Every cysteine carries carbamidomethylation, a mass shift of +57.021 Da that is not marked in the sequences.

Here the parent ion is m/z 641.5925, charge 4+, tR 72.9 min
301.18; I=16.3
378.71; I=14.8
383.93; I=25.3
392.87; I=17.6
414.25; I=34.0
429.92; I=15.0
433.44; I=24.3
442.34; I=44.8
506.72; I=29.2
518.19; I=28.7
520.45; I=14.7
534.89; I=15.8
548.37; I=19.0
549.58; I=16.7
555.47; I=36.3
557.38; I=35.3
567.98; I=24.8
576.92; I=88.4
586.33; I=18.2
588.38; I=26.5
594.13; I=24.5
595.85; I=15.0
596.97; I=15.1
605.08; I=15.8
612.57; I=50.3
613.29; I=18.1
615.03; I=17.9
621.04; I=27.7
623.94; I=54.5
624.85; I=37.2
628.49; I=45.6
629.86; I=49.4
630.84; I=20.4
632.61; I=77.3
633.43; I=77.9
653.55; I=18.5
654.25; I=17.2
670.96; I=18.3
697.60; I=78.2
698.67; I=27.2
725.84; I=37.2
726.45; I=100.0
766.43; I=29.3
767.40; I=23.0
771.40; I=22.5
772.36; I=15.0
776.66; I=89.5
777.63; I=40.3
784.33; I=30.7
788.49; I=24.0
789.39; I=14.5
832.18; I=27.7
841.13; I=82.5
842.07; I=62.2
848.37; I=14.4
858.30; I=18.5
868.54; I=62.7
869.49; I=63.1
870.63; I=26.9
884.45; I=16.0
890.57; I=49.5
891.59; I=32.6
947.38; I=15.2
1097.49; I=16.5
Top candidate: EDGRNVLVETGIGAFFSPELKER
ID confidence: probable
Other possibilities: none close
PTMs: none
Formula: C113H179N31O37
Error: +12.9 ppm
Intensity explained: 38%
Bonds covered: 9 of 22
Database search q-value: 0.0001
Neutral mass: 2562.341 Da
Residues whose order the peaks leave open: E1-V6, I12-G13, A14-F16, P18-R23
Ion assignments:
301.18; I=16.3 [n/a]
378.71; I=14.8 [n/a]
383.93; I=25.3 [n/a]
392.87; I=17.6 [b7++]
414.25; I=34.0 [n/a]
429.92; I=15.0 [y7++]
433.44; I=24.3 [n/a]
442.34; I=44.8 [b8++]
506.72; I=29.2 [b9++]
518.19; I=28.7 [y14+++]
520.45; I=14.7 [n/a]
534.89; I=15.8 [n/a]
548.37; I=19.0 [n/a]
549.58; I=16.7 [n/a]
555.47; I=36.3 [n/a]
557.38; I=35.3 [b10++]
567.98; I=24.8 [n/a]
576.92; I=88.4 [y9++ or b11-H2O++]
586.33; I=18.2 [n/a]
588.38; I=26.5 [n/a]
594.13; I=24.5 [y16+++]
595.85; I=15.0 [n/a]
596.97; I=15.1 [n/a]
605.08; I=15.8 [n/a]
612.57; I=50.3 [y10++]
613.29; I=18.1 [n/a]
615.03; I=17.9 [n/a]
621.04; I=27.7 [n/a]
623.94; I=54.5 [n/a]
624.85; I=37.2 [n/a]
628.49; I=45.6 [n/a]
629.86; I=49.4 [n/a]
630.84; I=20.4 [n/a]
632.61; I=77.3 [n/a]
633.43; I=77.9 [n/a]
653.55; I=18.5 [n/a]
654.25; I=17.2 [b6-NH3]
670.96; I=18.3 [b13++]
697.60; I=78.2 [y12++]
698.67; I=27.2 [n/a]
725.84; I=37.2 [y13++]
726.45; I=100.0 [n/a]
766.43; I=29.3 [b7-H2O]
767.40; I=23.0 [n/a]
771.40; I=22.5 [y6]
772.36; I=15.0 [n/a]
776.66; I=89.5 [y14++]
777.63; I=40.3 [n/a]
784.33; I=30.7 [b7]
788.49; I=24.0 [n/a]
789.39; I=14.5 [n/a]
832.18; I=27.7 [n/a]
841.13; I=82.5 [y15++]
842.07; I=62.2 [n/a]
848.37; I=14.4 [n/a]
858.30; I=18.5 [y7]
868.54; I=62.7 [n/a]
869.49; I=63.1 [n/a]
870.63; I=26.9 [n/a]
884.45; I=16.0 [n/a]
890.57; I=49.5 [y16++]
891.59; I=32.6 [n/a]
947.38; I=15.2 [y17++]
1097.49; I=16.5 [n/a]

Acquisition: Conditions of this sample: organism: Azotobacter chroococcum; strain: NCIMB 8003; material: cells. Digest: trypsin. Which instrument and fragmentation? Orbitrap Fusion and CID. The fragment scans are low resolution (about ±0.5 m/z).